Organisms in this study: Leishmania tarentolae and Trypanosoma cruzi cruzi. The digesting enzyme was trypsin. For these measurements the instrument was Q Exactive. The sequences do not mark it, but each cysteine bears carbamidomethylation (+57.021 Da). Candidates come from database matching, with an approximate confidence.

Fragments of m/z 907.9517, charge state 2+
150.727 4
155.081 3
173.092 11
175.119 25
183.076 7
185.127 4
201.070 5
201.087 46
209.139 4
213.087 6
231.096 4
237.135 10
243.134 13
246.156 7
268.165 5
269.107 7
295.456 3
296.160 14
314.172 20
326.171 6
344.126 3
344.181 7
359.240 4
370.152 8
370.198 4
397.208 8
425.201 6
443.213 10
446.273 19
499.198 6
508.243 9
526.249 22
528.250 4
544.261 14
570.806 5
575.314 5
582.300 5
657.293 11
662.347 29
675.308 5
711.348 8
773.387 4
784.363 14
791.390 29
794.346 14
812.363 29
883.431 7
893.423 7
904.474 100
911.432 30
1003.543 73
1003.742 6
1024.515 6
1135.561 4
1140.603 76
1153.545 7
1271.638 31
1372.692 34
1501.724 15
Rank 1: EALETMHVLESESLAR
Probability: 99%
Other candidates: n/a
Modified residues: none
Chemical formula: C76H127N21O28S
Calculated mass: 1813.8880 Da
Explained intensity: 92%
Backbone bonds with an ion: 14 of 15
Source protein: Uncharacterized protein (LtaPh_2209500, A0A640KGX4)
Location: 417-432
Observed mass: 1813.889 Da
Order not fixed by the main ion series: E1-A2
Annotation:
150.727 4 ?
155.081 3 ?
173.092 11 a2
175.119 25 y1
183.076 7 b2-H2O
185.127 4 int(AL)
201.070 5 ?
201.087 46 b2
209.139 4 int(HV-CO)
213.087 6 int(ET-H2O)
231.096 4 int(ET)
237.135 10 int(HV)
243.134 13 int(LE)
246.156 7 y2
268.165 5 ?
269.107 7 int(MH)
295.456 3 ?
296.160 14 b3-H2O
314.172 20 b3
326.171 6 int(LET-H2O)
344.126 3 ?
344.181 7 int(LET)
359.240 4 y3
370.152 8 int(TMH)
370.198 4 ?
397.208 8 ?
425.201 6 b4-H2O
443.213 10 b4
446.273 19 y4
499.198 6 int(ETMH)
508.243 9 ?
526.249 22 b5-H2O
528.250 4 ?
544.261 14 b5
570.806 5 y10^2
575.314 5 y5
582.300 5 ?
657.293 11 b6-H2O
662.347 29 y6
675.308 5 b6
711.348 8 ?
773.387 4 y7-H2O
784.363 14 a7
791.390 29 y7
794.346 14 b7-H2O
812.363 29 b7
883.431 7 a8
893.423 7 b8-H2O
904.474 100 y8
911.432 30 b8
1003.543 73 y9
1003.742 6 ?
1024.515 6 b9
1135.561 4 ?
1140.603 76 y10
1153.545 7 b10
1271.638 31 y11
1372.692 34 y12
1501.724 15 y13